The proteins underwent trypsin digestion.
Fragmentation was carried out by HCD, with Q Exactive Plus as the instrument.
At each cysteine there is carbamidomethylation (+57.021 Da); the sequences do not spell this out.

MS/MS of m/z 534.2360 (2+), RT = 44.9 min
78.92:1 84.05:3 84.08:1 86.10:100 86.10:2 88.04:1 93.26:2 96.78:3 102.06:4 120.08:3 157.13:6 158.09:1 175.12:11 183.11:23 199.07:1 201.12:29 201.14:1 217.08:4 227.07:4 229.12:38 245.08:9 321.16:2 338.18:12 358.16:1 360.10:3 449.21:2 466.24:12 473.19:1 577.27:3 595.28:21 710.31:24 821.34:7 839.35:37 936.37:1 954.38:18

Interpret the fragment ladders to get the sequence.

The precursor is at m/z 534.2360, its charge is 2+, and its neutral mass is 1066.457 Da.

y series, reading in from the C-terminus, initial value water plus a proton (19.018):
y1 175.12: +156.10 = R
y2 338.18: +163.06 = Y
y3 466.24: +128.06 = Q
y4 595.28: +129.04 = E
y5 710.31: +115.03 = D
y6 839.35: +129.04 = E
y7 954.38: +115.03 = D
From the final y ion to the full peptide (MH+): 113.08 = L/I

The b ladder begins at 1.007 (a proton) and is read from the N-terminus:
b2 229.12: +228.11 = a mass that would fit D + L/I, or E + V, or M + P
b3 358.16: +129.04 = E
b4 473.19: +115.03 = D

The peptide in the match is LDEDEQYR, at 1066.457 Da by calculation. Note that the steps do not separate L from I.

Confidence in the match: confident
Explained peaks: 175.12 y1 +R; 338.18 y2 +Y; 466.24 y3 +Q; 595.28 y4 +E; 710.31 y5 +D; 839.35 y6 +E; 954.38 y7 +D; 229.12 b2 +LD; 358.16 b3 +E; 473.19 b4 +D; 158.09 y1-NH3; 321.16 y2-NH3; 449.21 y3-NH3; 577.27 y4-H2O; 821.34 y6-H2O; 936.37 y7-H2O; 201.12 a2; 217.08 internal DE-CO; 227.07 internal DE-H2O; 245.08 internal DE; 360.10 internal DED; 84.05 imm. E-H2O; 86.10 imm. L/I; 88.04 imm. D; 102.06 imm. E